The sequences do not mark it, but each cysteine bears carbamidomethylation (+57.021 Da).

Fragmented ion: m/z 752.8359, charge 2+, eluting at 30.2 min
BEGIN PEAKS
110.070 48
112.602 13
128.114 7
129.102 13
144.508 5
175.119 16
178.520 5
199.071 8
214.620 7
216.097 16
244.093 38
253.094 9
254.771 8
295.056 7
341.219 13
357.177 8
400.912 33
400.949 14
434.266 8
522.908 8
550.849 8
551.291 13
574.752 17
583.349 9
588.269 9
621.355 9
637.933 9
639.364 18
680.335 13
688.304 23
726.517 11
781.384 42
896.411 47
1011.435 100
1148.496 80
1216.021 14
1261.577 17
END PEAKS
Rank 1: NELHDDTEQTFR [99%]
Mods: none
Molecular formula: C62H93N19O25
Theoretical neutral mass: 1503.6590 Da
Explained intensity: 64%
Cleavages seen: 8 of 11
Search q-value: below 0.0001
From protein: UBX domain-containing protein 4 (A0A3Q0KDE0)
Position in protein: 126-137
Observed mass: 1503.657 Da
Residues whose order the peaks leave open: N1-E2, Q9-F11
Fragment ions:
110.070: Imm-H
175.119: y1
216.097: a2
244.093: b2
253.094: internal-HD
357.177: b3
551.291: y4
574.752: y9(2+)
680.335: y5
781.384: y6
896.411: y7
1011.435: y8
1148.496: y9
1261.577: y10

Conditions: The specimen is from Schistosoma mansoni. Sample details: material: esophageal fragment of adult worm; time: adult, 45 days after mouse infection. Digestion: trypsin. Acquisition instrument: Q Exactive HF.